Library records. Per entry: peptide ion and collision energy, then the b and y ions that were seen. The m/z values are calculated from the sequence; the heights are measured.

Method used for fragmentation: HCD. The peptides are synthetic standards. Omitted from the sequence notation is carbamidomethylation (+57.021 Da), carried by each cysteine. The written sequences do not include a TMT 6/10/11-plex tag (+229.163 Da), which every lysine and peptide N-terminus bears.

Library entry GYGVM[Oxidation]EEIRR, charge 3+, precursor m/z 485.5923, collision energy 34
175.12 89 y1
222.66 96 y3(2+)
287.18 56 y4(2+)
331.22 7 y2
351.70 19 y5(2+)
425.22 11 y6(2+)
444.30 7 y3
450.26 48 b2
507.28 100 b3
573.35 7 y4
606.34 70 b4
640.83 19 b9(2+)
702.39 7 y5
753.38 4 b5

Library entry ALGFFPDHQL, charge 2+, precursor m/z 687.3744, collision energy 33
132.10 2 y1
260.16 23 y2
301.21 25 b1
397.22 43 y3
414.29 21 b2
471.31 20 b3
512.25 4 y4
557.80 95 b8(2+)
609.30 33 y5
618.38 74 b4
621.83 100 b9(2+)
756.37 4 y6
765.45 90 b5
862.50 1 b6
960.46 2 y8
977.53 75 b7
1073.54 2 y9
1114.59 14 b8

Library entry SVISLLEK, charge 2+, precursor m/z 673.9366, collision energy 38
317.20 86 b1
376.28 88 y1
416.27 100 b2
505.32 44 y2
529.35 61 b3
616.39 48 b4
618.40 43 y3
729.47 36 b5
731.49 19 y4
818.52 52 y5
842.55 25 b6
931.60 30 y6
971.60 21 b7
1030.67 14 y7

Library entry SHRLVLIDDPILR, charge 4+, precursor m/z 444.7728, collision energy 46
175.12 100 y1
204.13 2 b3(3+)
227.63 2 b2(2+)
241.82 1 b4(3+)
249.67 24 y4(2+)
288.20 100 y2
305.68 89 b3(2+)
317.20 7 b1
362.23 46 b4(2+)
401.29 78 y3
411.76 98 b5(2+)
468.30 48 b6(2+)
498.34 89 y4
524.85 6 b7(2+)
582.36 18 b8(2+)
610.36 4 b3
613.37 2 y5
639.87 10 b9(2+)
723.45 2 b4
728.39 1 y6
822.51 6 b5
935.60 4 b6

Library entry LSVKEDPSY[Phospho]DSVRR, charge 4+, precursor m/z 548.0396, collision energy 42
166.11 5 y2(2+)
175.12 47 y1
215.65 6 y3(2+)
259.16 68 y4(2+)
316.68 10 y5(2+)
331.22 3 y2
343.25 12 b1
430.29 19 y3
438.19 3 y6(2+)
443.81 21 b4(2+)
481.71 4 y7(2+)
508.33 16 b5(2+)
517.32 9 y4
529.35 9 b3
530.23 59 y8(2+)
565.84 100 b6(2+)
587.75 1 y9(2+)
614.37 1 b7(2+)
616.30 3 y13(3+)
632.35 2 y5
657.89 4 b8(2+)
672.35 2 b13(3+)
836.92 3 b10(2+)
875.38 2 y6
962.41 4 y7
1059.46 5 y8

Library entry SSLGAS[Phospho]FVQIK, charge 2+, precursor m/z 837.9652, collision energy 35
317.20 14 b1
376.28 100 y1
404.23 30 b2
489.36 32 y2
517.32 22 b3
574.34 19 b4
617.42 26 y3
645.38 16 b5
716.49 11 y4
863.56 9 y5
1299.65 4 b10

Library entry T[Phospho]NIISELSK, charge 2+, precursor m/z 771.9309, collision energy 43
376.28 100 y1
411.18 19 b1
463.31 75 y2
525.23 10 b2
576.39 47 y3
638.31 10 b3
705.43 21 y4
751.40 5 b4
792.47 70 y5
905.55 33 y6
1018.63 10 y7
1132.68 14 y8

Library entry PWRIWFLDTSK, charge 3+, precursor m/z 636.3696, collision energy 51
327.22 5 b1
335.21 62 b3(2+)
376.28 100 y1
391.75 10 b4(2+)
463.31 52 y2
470.27 5 y6(2+)
484.79 10 b5(2+)
513.30 70 b2
558.32 10 b6(2+)
563.31 2 y7(2+)
564.36 58 y3
669.40 27 b3
672.38 10 b8(2+)
679.38 40 y4
782.49 5 b4
792.47 15 y5
939.53 8 y6
968.57 5 b5
1115.64 12 b6
1343.75 5 b8

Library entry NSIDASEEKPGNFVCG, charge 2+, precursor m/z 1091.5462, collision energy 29
236.07 4 y2
344.21 18 b1
431.25 15 b2
544.33 21 b3
659.36 81 b4
716.89 38 b9(2+)
730.39 14 b5
750.32 50 y7
765.41 6 b10(2+)
793.92 9 b11(2+)
817.43 7 b6
850.95 40 b12(2+)
924.48 59 b13(2+)
946.47 13 b7
974.01 100 b14(2+)
1054.03 34 b15(2+)
1075.51 22 b8
1107.58 22 y8
1236.62 11 y9
1365.67 5 y10
1432.77 32 b9
1452.70 9 y11
1523.74 29 y12
1638.76 7 y13

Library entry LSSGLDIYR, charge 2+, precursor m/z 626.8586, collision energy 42
175.12 100 y1
338.18 16 y2
343.25 34 b1
430.29 14 b2
451.27 87 y3
517.32 7 b3
566.29 4 y4
574.34 27 b4
687.42 10 b5
736.40 3 y6
802.45 77 b6
823.43 4 y7
910.46 13 y8
915.53 5 b7

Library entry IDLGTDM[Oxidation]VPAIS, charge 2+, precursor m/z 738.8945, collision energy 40
219.13 11 y2
290.17 1 y3
343.25 13 b1
387.22 11 y4
458.28 36 b2
571.37 20 b3
628.39 21 b4
729.43 11 b5
844.46 100 b6
991.50 36 b7
1090.57 9 b8

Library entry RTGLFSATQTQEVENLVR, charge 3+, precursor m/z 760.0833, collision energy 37
175.12 77 y1
244.16 2 b2(2+)
274.19 16 y2
329.22 5 b4(2+)
386.27 5 b1
387.27 16 y3
402.75 16 b5(2+)
446.27 58 b6(2+)
481.78 53 b7(2+)
501.31 53 y4
532.31 56 b8(2+)
596.34 100 b9(2+)
630.36 56 y5
646.86 40 b10(2+)
657.42 7 b4
710.89 37 b11(2+)
729.43 77 y6
775.41 47 b12(2+)
804.49 12 b5
824.95 12 b13(2+)
858.47 77 y7
889.47 7 b14(2+)
891.52 19 b6
946.49 16 b15(2+)
946.99 9 y17(2+)
962.56 21 b7
986.53 56 y8
1063.61 19 b8
1087.57 74 y9
1191.67 9 b9
1215.63 19 y10
1316.68 9 y11
1387.72 5 y12

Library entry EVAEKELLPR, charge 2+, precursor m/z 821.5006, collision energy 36
175.12 28 y1
272.17 48 y2
359.21 65 b1
385.26 15 y3
458.28 34 b2
492.82 18 y6(2+)
498.34 59 y4
508.31 10 b5(2+)
529.32 18 b3
557.35 5 y7(2+)
572.83 63 b6(2+)
592.86 6 y8(2+)
627.38 11 y5
629.38 97 b7(2+)
642.40 23 y9(2+)
658.36 33 b4
685.92 100 b8(2+)
734.44 13 b9(2+)
984.64 49 y6
1015.62 22 b5
1113.68 21 y7
1144.66 69 b6
1184.72 62 y8
1257.75 43 b7
1283.79 67 y9
1370.83 39 b8

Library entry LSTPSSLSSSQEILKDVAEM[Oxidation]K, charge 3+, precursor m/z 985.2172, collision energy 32
343.25 81 b1
376.28 88 y1
430.29 60 b2
531.33 100 b3
647.88 9 y7(2+)
652.35 12 y3
704.42 9 y8(2+)
715.42 21 b5
723.39 16 y4
760.96 12 y9(2+)
802.45 35 b6
822.46 21 y5
915.53 35 b7
937.49 19 y6
976.54 21 y13(2+)
1002.57 26 b8
1009.08 40 b15(2+)
1020.06 7 y14(2+)
1066.60 95 b16(2+)
1089.60 14 b9
1116.13 28 b17(2+)
1151.65 28 b18(2+)
1176.63 14 b10
1212.16 30 y18(2+)
1216.17 33 b19(2+)
1262.68 7 y19(2+)
1289.69 12 b20(2+)
1294.74 9 y7
1304.69 12 b11
1306.20 12 y20(2+)
1433.73 28 b12
1546.82 14 b13
1659.90 9 b14